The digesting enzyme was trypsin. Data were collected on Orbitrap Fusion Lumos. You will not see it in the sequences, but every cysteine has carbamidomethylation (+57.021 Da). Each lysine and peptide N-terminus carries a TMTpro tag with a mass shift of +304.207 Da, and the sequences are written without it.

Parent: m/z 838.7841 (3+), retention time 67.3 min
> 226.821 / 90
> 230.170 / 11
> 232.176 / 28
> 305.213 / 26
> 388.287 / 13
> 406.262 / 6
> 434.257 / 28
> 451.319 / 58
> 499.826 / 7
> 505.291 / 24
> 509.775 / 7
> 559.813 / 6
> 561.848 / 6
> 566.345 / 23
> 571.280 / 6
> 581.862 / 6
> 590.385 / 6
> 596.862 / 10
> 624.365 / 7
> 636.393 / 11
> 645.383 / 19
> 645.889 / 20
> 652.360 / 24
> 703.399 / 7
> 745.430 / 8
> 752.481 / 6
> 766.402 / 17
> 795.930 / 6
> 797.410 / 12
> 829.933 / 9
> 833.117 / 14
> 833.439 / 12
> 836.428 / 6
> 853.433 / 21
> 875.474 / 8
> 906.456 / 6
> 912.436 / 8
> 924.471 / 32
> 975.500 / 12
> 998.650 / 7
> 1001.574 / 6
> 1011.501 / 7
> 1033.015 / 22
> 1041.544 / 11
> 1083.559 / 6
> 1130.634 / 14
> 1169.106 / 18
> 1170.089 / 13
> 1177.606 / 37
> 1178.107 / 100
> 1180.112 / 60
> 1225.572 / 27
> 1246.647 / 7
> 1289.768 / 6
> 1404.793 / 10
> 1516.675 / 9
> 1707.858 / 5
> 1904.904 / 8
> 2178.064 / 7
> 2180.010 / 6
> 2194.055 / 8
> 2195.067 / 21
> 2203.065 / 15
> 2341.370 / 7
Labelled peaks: y1 +K 451.32, y2 +D 566.35, y3 +K 998.65, y3^2 499.83, y5 +QY 1289.77, y5^2 645.38, y6 +D 1404.79, y7^2 +W 795.93, b1 +E 434.26, b2 +A 505.29, b3 +F 652.36, b4 +N 766.40, b5 +S 853.43, b6 +A 924.47, b8 +WD 1225.57, b6-18 906.46, a1 406.26, a3 624.37, p-17^3 833.12, tag ion 305.21, y5^2 13C 645.89
Proposed peptides:
1. EAFNSAWDQYKDK [confident, 99%]
Modified residues: only the fixed ones
Molecular formula: C96[13C]21H175N21[15N]6O33
Precursor error: -2.7 ppm
Matched intensity: 36%
Neutral mass: 2513.330 Da